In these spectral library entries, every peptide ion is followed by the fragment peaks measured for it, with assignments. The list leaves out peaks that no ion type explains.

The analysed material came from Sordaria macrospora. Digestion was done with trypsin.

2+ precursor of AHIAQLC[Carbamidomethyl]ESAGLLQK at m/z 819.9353
129.102 38 y1-H2O+
130.086 20 y1-NH3+
147.113 52 y1+
181.108 106 a2+
209.103 999 b2+
223.155 21 HI-CO internal
242.150 44 QL internal
251.150 32 HI internal
257.161 55 y2-H2O+
258.145 103 y2-NH3+
275.171 67 y2+
294.193 19 a3+
304.177 40 b3-H2O+
313.187 28 IAQ internal
322.187 544 b3+
388.255 112 y3+
393.223 141 b4+
493.286 21 a5+
501.336 39 y4+
521.283 131 b5+
558.361 110 y5+
569.773 28 b11++
606.370 29 a6+
629.398 76 y6+
634.368 115 b6+
716.432 111 y7+
784.416 49 y14++
794.397 29 b7+
845.474 59 y8+
923.440 42 b8+
988.471 23 y9-NH3+
992.459 16 b9-H2O+
1005.505 269 y9+
1010.473 42 b9+
1063.500 21 b10-H2O+
1081.514 16 b10+
1118.587 268 y10+
1138.528 138 b11+
1223.625 29 a12+
1228.626 16 y11-H2O+
1229.613 93 y11-NH3+
1246.645 182 y11+
1251.612 142 b12+
1300.649 27 y12-NH3+
1317.682 547 y12+
1364.702 59 b13+
1413.732 31 y13-NH3+
1430.760 390 y13+
1492.755 17 b14+
Confidence: 99%

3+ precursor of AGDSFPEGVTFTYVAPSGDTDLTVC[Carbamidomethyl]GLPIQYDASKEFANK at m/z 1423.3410
313.113 42 b4-H2O+
331.124 58 b4+
355.197 103 VAPS internal
383.192 126 PEGV internal
450.197 79 a5+
460.181 84 b5-H2O+
478.192 78 b5+
479.261 67 y4+
484.241 65 PEGVT internal
573.213 98 PSGDTD internal
608.306 52 y5+
631.309 41 PEGVTF internal
823.434 51 y7+
842.372 87 b9-H2O+
860.383 58 b9+
894.467 118 y8+
1009.496 113 y9+
1172.551 152 y10+
1191.522 39 b12-H2O+
1300.617 123 y11+
1363.659 61 y25++
1493.733 92 y13-NH3+
1510.754 999 y13+
1680.846 165 y15+
1840.886 207 y16+
1895.878 137 y35++
1939.961 63 y17+
2040.975 94 y18+
2154.063 92 y19+
2726.265 499 y25+
2780.289 37 y26-NH3+
2797.295 385 y26+
2896.371 72 y27+
3059.419 83 y28+
3160.458 119 y29+
Confidence: 99%

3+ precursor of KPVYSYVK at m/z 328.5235
70.064 98 imm. P
72.081 201 imm. V
84.081 343 imm. K-NH3
129.102 174 y1-H2O+
130.086 129 y1-NH3+
136.076 999 imm. Y
147.113 270 y1+
169.134 46 PV-CO internal
197.128 47 PV internal
209.129 109 b2-NH3+
223.107 135 YS-CO internal
226.154 123 b2+
228.170 30 y2-H2O+
235.144 107 VY-CO internal
246.181 232 y2+
251.102 112 YS internal
263.139 11 VY internal
307.213 206 b3-H2O+
308.197 68 b3-NH3+
325.223 326 b3+
350.171 15 VYS internal
360.191 22 PVY internal
409.243 83 y3+
488.285 117 b4+
496.276 210 y4+
575.319 28 b5+
Confidence: 99%

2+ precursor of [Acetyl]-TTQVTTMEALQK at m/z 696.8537
102.055 36 imm. E
129.102 154 y1-H2O+
130.086 79 y1-NH3+
144.065 44 b1+
147.113 102 y1+
200.139 66 QV-CO internal
201.124 42 VT internal
212.102 149 TQ-H2O internal
227.102 244 b2-H2O+
228.133 48 QV internal
230.113 563 TQ internal
242.150 62 LQ internal
257.162 96 y2-H2O+
258.145 135 y2-NH3+
275.171 138 y2+
329.182 66 TQV internal
332.127 52 MEA internal
355.161 310 b3-H2O+
373.172 284 b3+
388.256 153 y3+
454.231 42 b4-H2O+
459.292 172 y4+
472.241 216 b4+
573.283 62 b5+
588.336 153 y5+
656.323 67 b6-H2O+
719.378 179 y6+
820.424 273 y7+
903.455 53 y8-H2O+
921.469 999 y8+
1020.541 340 y9+
1131.567 52 y10-NH3+
Confidence: 99%

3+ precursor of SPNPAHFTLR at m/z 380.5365
86.097 115 imm. L/I
87.055 108 imm. N
110.072 338 imm. H
120.081 189 imm. F
141.102 67 PA-CO internal
157.097 302 a2+
167.081 106 b2-H2O+
169.097 57 PA internal
175.119 125 y1+
184.108 110 PN-CO internal
185.092 109 b2+
209.103 39 AH internal
212.103 289 PN internal
271.176 26 y2-NH3+
281.124 13 b3-H2O+
283.138 13 NPA internal
285.134 26 HF internal
288.203 57 y2+
306.154 38 PAH internal
351.525 79 y9+++
372.710 88 y6++
389.251 222 y3+
412.231 46 y7-H2O++
439.231 16 a5+
467.219 25 b5+
469.744 82 y8-NH3++
517.252 39 PNPAH internal
536.320 534 y4+
673.376 999 y5+
744.412 184 y6+
841.468 691 y7+
955.502 205 y8+
Confidence: 99%

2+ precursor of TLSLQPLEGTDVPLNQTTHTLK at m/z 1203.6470
183.149 41 PL-CO internal
187.144 145 a2+
201.123 158 LS internal
211.144 39 PL internal
215.139 181 b2+
242.150 49 LQ internal
284.161 205 b3-H2O+
302.171 207 b3+
329.181 129 SLQ internal
340.187 86 PLE internal
361.245 41 y3+
387.259 32 a4+
397.246 238 b4-H2O+
415.255 65 b4+
498.308 50 y4+
525.303 111 b5-H2O+
543.313 98 b5+
599.350 60 y5+
613.282 144 PLEGTD internal
700.397 68 y6+
828.453 46 y7+
882.487 38 b8+
932.498 66 y17++
942.496 89 y8+
1134.633 61 y10-H2O+
1135.623 68 y10-NH3+
1152.644 590 y10+
1251.707 241 y11+
1366.732 145 y12+
1467.775 91 y13+
1506.775 51 y14-H2O+
1524.811 220 y14+
1636.832 53 y15-NH3+
1653.836 112 y15+
1845.969 185 y17-H2O+
1863.979 999 y17+
1974.025 235 y18-H2O+
Confidence: 99%